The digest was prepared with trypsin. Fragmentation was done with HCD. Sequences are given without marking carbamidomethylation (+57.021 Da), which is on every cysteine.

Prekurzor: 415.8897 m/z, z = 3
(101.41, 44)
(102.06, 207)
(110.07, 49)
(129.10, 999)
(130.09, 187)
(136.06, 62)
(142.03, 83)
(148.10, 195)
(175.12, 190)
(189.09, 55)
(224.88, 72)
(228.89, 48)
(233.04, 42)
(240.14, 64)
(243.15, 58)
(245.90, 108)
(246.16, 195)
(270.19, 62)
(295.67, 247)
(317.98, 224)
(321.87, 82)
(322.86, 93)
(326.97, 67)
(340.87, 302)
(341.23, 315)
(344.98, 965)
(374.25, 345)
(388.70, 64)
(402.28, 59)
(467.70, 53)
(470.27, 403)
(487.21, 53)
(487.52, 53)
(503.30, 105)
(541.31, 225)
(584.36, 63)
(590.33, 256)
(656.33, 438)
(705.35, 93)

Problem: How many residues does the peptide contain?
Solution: A total of 11 residues.

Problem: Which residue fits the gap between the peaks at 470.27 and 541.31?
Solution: The peaks are 71.04 apart, matching alanine (A) with residue mass 71.04.

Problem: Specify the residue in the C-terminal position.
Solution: R (arginine).

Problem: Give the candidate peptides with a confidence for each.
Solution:
1) RLAEADSEKAR | very strong, 99%

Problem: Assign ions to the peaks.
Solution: 102.06 -> Imm-E, 175.12 -> y1, 243.15 -> y4-H2O++, 246.16 -> y2, 270.19 -> b2, 295.67 -> y5++, 341.23 -> b3, 374.25 -> y3, 388.70 -> y7++, 470.27 -> b4, 503.30 -> y4, 541.31 -> b5, 590.33 -> y5, 656.33 -> b6, 705.35 -> y6

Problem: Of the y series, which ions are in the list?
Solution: y1, y2, y3, y4, y5, y6 and y7.